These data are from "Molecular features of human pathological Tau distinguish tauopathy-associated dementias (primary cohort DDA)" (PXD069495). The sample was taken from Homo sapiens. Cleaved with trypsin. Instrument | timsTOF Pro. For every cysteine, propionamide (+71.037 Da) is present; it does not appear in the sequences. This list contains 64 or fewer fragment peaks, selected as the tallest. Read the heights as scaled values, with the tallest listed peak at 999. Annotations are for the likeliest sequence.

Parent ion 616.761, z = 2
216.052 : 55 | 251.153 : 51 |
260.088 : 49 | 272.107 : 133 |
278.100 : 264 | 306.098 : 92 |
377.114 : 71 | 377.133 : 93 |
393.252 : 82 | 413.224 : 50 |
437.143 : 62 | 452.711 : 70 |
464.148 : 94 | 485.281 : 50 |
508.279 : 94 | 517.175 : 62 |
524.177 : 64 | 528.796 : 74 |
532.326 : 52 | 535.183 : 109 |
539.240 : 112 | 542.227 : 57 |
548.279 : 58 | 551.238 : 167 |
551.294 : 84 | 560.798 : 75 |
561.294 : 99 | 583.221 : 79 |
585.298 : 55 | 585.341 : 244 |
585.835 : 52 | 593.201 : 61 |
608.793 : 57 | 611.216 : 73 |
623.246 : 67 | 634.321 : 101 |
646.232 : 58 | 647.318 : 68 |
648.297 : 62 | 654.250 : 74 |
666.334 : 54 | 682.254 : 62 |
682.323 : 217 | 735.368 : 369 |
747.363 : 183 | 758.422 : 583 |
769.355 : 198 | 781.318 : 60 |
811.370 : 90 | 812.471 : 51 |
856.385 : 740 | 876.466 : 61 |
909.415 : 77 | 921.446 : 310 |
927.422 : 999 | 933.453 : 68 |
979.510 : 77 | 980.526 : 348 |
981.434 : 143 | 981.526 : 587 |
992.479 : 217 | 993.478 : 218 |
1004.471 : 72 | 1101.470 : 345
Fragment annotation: [(393.252, "y3 +FVK"), (508.279, "y4 +D"), (682.323, "y5 +C"), (769.355, "y6 +S"), (856.385, "y7 +S"), (927.422, "y8 +A"), (1101.470, "y9 +C"), (551.238, "y9²⁺"), (306.098, "b2 +MC"), (377.133, "b3 +A"), (909.415, "y8-H2O"), (542.227, "y9-H2O²⁺"), (278.100, "a2"), (377.114, "internal-SCD"), (464.148, "internal-SSCD"), (524.177, "internal-SCDF")]
Candidate: MCASSCDFVK
Match probability: 99%
PTMs: only the fixed ones
Elemental formula: C50H81N13O17S3
Monoisotopic mass: 1231.5036 Da
Share of listed intensity explained: 38%
Bond coverage: 7 of 9
Observed mass: 1231.507 Da
Residues whose order the peaks leave open: F8-K10